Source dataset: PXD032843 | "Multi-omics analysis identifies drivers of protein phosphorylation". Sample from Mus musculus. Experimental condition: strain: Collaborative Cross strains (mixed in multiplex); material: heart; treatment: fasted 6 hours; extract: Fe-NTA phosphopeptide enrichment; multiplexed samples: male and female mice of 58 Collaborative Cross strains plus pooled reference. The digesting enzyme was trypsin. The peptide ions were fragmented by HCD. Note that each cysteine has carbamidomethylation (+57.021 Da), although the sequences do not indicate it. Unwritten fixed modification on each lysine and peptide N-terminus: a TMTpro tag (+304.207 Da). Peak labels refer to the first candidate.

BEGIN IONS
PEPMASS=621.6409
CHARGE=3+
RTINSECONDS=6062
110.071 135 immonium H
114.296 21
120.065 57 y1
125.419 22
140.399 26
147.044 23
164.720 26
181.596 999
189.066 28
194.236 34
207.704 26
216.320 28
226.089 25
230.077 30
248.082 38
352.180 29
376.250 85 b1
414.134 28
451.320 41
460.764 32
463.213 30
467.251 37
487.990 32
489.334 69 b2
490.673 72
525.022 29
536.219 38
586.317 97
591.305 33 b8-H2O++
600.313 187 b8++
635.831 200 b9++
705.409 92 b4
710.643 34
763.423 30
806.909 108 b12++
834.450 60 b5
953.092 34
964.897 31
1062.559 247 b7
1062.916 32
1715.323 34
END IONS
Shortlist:
#1 AISEELDHALNDMT [firm]
PTMs: only the fixed ones | Molecular formula: C72[13C]7H128N18[15N]2O29S | Error: -2.3 ppm | Matched intensity: 39% | Bonds covered: 9 of 13 | Protein: Tropomyosin alpha-1 chain (Tpm1, P58771) | Organism: Mus musculus | Specificity: one end was not made by the enzyme | Stretches of unproven order: S3-E4, L6-D7, L10-D12